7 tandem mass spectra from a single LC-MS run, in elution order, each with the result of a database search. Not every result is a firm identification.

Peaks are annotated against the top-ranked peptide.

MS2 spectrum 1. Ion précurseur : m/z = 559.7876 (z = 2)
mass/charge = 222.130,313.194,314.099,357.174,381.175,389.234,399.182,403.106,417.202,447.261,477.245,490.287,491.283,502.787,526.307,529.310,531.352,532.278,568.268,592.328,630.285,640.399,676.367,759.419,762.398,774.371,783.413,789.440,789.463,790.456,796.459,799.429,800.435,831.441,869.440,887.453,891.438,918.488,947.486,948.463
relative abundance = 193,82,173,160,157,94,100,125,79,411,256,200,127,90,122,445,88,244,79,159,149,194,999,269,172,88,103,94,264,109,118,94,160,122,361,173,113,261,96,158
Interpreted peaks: {"477.245": "y4", "762.398": "y6", "891.438": "y7", "948.463": "y8", "357.174": "b3"}
Possible identities: {"[+57.0215]-LGEWVGLC[+57.0215]K": "40%"}

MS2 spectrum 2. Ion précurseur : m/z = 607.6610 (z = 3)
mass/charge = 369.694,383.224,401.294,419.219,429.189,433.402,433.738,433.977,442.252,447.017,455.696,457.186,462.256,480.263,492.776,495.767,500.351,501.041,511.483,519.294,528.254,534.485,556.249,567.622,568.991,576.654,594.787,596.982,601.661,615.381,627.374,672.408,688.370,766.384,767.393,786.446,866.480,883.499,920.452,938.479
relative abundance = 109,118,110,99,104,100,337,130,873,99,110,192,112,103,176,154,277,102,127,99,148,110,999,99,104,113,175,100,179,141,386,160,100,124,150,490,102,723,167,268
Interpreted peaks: {"401.294": "y3", "500.351": "y4", "615.381": "y5", "672.408": "y6", "786.446": "y7", "883.499": "y8", "442.252": "y8++", "492.776": "y9++", "457.186": "b3", "556.249": "b4", "766.384": "b6", "419.219": "b7++", "938.479": "b8", "767.393": "b14++", "866.480": "y8-NH3", "433.738": "y8-NH3++", "519.294": "y10-H2O++", "920.452": "b8-H2O", "594.787": "b11-H2O++", "429.189": "a3", "528.254": "a4", "601.661": "parent-H2O+++"}
Possible identities: {"[+57.0215]-FDHVPLATPNGDVLIR": "40%", "FDH[+57.0215]VPLATPNGDVLIR": "25%"}

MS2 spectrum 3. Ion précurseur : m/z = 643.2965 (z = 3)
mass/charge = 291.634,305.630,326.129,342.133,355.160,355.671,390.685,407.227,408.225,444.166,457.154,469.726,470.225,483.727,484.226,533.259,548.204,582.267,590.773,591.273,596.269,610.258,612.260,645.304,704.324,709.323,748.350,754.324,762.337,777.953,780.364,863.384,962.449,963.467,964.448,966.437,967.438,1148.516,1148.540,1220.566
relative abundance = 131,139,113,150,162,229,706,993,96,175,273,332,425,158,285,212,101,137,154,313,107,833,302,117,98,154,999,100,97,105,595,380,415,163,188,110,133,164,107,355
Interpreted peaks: {"407.227": "y3", "748.350": "y6", "863.384": "y7", "962.449": "y8", "1148.516": "y9", "326.129": "b2", "610.258": "b4", "305.630": "b4++", "709.323": "b5", "355.160": "b5++", "780.364": "b6", "390.685": "b6++", "966.437": "b7", "483.727": "b7++", "533.259": "b8++", "590.773": "b9++", "762.337": "b6-H2O", "964.448": "parent++", "342.133": "internal DPE", "967.438": "b7 isotope"}
Possible identities: {"[+57.0215]-HMFHVAWVDPEDPYK": "35%", "H[+57.0215]MFHVAWVDPEDPYK": "30%", "HM[+57.0215]FHVAWVDPEDPYK": "5%"}

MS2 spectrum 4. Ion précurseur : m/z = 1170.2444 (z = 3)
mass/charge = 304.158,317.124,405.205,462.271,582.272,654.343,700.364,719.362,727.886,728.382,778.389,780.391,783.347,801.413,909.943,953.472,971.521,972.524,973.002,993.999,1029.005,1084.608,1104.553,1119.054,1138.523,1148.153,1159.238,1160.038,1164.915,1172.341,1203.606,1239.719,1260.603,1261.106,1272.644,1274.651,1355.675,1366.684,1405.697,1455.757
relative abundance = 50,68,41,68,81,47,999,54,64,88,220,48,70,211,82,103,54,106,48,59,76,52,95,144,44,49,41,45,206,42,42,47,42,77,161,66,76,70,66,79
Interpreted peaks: {"304.158": "y2", "405.205": "y3", "700.364": "y6", "801.413": "y7", "971.521": "y9", "1084.608": "y10", "727.886": "y14++", "1119.054": "y22++", "317.124": "b3", "582.272": "b6", "778.389": "b8", "1104.553": "b12", "1272.644": "b14", "719.362": "y14-NH3++", "462.271": "internal PPAPV", "728.382": "y14++ isotope"}
Possible identities: {"[+57.0215]-GAMPPAPVPAGTPAPPGPATMMPDGTLGLTPPTTER": "35%"}

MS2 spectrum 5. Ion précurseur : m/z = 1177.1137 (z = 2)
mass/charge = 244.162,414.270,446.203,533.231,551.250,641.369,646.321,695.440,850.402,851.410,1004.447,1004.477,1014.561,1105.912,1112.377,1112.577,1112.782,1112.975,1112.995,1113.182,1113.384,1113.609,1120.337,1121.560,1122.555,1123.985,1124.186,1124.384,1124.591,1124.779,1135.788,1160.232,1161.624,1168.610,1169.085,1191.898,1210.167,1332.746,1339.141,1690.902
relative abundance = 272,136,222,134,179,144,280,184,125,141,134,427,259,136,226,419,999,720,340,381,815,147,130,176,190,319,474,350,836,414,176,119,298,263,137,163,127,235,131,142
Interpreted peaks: {"244.162": "y2", "414.270": "y4", "695.440": "y7", "1014.561": "y10", "1161.624": "y11", "551.250": "b5", "850.402": "b8", "1121.560": "b11", "446.203": "b4-H2O", "533.231": "b5-H2O", "646.321": "b6-H2O", "1004.477": "b10-H2O", "1168.610": "parent-NH3++", "1122.555": "b11 isotope"}
Possible identities: {"[+57.0215]-AYTASLGETAVAFDFGPLAAVPK": "35%"}

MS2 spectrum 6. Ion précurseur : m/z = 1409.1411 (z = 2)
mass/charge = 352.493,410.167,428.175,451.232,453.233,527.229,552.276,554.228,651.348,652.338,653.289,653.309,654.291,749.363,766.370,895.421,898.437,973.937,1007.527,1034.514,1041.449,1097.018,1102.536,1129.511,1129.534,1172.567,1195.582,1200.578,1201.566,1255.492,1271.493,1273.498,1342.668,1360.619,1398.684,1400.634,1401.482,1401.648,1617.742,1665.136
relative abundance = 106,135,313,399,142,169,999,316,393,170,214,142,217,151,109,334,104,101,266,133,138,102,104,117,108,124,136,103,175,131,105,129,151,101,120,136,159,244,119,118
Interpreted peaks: {"451.232": "y3", "552.276": "y4", "651.348": "y5", "1007.527": "y8", "1342.668": "y11", "1617.742": "y13", "554.228": "b4", "653.289": "b5", "766.370": "b6", "895.421": "b7", "1129.511": "b9", "1200.578": "b10", "1172.567": "a10", "1400.634": "parent-NH3++"}
Possible identities: {"[+57.0215]-GEFYVIEYAAC[+57.0215]DATYNEIVTFER": "70%"}

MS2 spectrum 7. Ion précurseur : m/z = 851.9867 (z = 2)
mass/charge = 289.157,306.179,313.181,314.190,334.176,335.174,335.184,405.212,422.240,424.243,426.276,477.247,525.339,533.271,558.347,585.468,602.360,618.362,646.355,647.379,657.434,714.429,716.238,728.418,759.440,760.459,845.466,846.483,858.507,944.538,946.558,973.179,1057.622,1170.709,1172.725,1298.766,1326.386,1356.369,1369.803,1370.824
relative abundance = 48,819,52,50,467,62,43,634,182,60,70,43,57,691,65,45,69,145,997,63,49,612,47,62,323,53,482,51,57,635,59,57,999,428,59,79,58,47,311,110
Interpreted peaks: {"714.429": "y7", "845.466": "y8", "944.538": "y9", "1057.622": "y10", "1170.709": "y11", "1298.766": "y12", "1369.803": "y13", "334.176": "b2", "405.212": "b3", "533.271": "b4", "646.355": "b5", "759.440": "b6", "858.507": "b7", "306.179": "a2", "618.362": "a5"}
Possible identities: {"[+57.0215]-YLAQIIVMGVQVVGR": "75%"}

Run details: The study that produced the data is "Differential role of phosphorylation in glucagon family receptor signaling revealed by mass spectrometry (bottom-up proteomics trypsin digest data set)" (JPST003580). The sample comes from Homo sapiens. Cleavage enzyme: trypsin.